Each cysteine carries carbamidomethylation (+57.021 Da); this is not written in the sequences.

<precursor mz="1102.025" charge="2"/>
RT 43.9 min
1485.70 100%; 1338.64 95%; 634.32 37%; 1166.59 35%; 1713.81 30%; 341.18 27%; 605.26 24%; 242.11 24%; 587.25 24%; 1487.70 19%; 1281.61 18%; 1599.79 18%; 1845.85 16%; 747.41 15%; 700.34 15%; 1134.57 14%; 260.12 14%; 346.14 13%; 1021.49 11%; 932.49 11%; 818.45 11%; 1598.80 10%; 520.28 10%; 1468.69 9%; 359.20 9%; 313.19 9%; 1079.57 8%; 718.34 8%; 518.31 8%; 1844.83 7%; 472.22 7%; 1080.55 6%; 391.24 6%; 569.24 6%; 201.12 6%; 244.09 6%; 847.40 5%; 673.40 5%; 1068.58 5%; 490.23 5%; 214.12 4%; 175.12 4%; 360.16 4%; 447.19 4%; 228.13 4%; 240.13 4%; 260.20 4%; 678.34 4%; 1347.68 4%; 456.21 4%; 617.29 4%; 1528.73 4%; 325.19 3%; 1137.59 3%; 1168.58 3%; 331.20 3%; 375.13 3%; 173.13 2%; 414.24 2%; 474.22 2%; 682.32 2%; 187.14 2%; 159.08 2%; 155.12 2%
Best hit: TGTVMDIFGDSFNAINEMIK
Est. probability: 0.99
Modifications: none
Molecular formula: C96H151N23O32S2
Theoretical neutral mass: 2202.0337 Da
Explained intensity: 79%
Bonds covered: 17 of 19
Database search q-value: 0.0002
Observed mass: 2202.035 Da
Order taken from the database: T1-G2, I19-K20
Fragment assignments: y(2) = 260.20; y(3) = 391.24; y(4) = 520.28; y(5) = 634.32; y(6) = 747.41; y(7) = 818.45; y(8) = 932.49; y(9) = 1079.57; y(10) = 1166.59; y(11) = 1281.61; y(12) = 1338.64; y(13) = 1485.70; y(14) = 1598.80; y(15) = 1713.81; y(16) = 1844.83; b(2) = 159.08; b(3) = 260.12; b(4) = 359.20; b(5) = 490.23; b(6) = 605.26; b(7) = 718.34; y(5)-NH3 = 617.29; y(13)-NH3 = 1468.69; b(3)-H2O = 242.11; b(4)-H2O = 341.18; b(5)-H2O = 472.22; b(6)-H2O = 587.25; b(7)-H2O = 700.34; b(8)-H2O = 847.40; a(4) = 331.20; int TV-CO = 173.13; int TV = 201.12; int IN = 228.13; int NE = 244.09; int VMD = 346.14; int MDI = 360.16; int NEM = 375.13; int TVMD = 447.19

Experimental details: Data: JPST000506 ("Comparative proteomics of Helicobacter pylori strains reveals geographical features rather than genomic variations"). Recorded for this sample: organism: Helicobacter pylori. The proteins underwent trypsin digestion.